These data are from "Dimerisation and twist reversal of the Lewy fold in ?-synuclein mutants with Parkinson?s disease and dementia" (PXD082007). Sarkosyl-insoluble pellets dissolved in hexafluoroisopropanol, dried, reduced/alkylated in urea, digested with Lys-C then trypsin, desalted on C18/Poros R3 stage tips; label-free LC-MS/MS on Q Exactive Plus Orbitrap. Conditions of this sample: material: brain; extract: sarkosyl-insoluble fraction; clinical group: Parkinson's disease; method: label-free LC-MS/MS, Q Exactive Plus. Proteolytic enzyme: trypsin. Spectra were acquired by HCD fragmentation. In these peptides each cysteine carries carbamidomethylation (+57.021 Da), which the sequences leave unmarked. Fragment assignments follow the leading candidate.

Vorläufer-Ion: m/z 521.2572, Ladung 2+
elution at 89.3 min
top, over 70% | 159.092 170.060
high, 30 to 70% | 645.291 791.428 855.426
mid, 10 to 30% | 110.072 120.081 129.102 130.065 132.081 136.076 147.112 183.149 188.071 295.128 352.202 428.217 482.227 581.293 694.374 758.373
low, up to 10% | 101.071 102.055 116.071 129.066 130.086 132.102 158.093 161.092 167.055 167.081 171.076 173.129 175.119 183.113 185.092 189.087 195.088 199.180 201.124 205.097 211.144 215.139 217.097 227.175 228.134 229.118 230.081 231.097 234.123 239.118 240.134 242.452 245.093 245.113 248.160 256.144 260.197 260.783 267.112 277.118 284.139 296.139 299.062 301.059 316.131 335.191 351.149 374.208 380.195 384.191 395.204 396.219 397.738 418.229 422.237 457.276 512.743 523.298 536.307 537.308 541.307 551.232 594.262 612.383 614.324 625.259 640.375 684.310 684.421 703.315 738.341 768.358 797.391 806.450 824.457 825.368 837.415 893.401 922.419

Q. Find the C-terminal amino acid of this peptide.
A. Lysine, i.e. K.

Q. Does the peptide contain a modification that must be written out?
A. Yes, report oxidation on M5.

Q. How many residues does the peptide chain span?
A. It has 8 residues.

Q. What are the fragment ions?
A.
y1 +K	147.112
y2 +T	248.160
y3 +S	335.191
y4 +M[Oxidation]	482.227
y5 +Y	645.291
y6 +L	758.373
y7 +P	855.426
y7^2	428.217
b2 +WP	284.139
y1-H2O	129.102
y1-NH3	130.086
y4-CH4SO	418.229
y5-CH4SO	581.293
y6-CH4SO	694.374
y7-CH4SO	791.428
y7-H2O	837.415
y7-CH4SO^2	396.219
a2	256.144
precursor-NH3^2	512.743
int(PLY)	374.208
imm(Y)	136.076
imm(W)	159.092

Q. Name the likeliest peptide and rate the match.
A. WPLYM[Oxidation]STK (high)

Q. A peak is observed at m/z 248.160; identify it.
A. The peak at m/z 248.160 comes from y2, that is, the last 2 residues (TK), charge 1+.

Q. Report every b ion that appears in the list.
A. b2.

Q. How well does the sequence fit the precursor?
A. The m/z calculates to 521.2573, so the error is -0.2 ppm.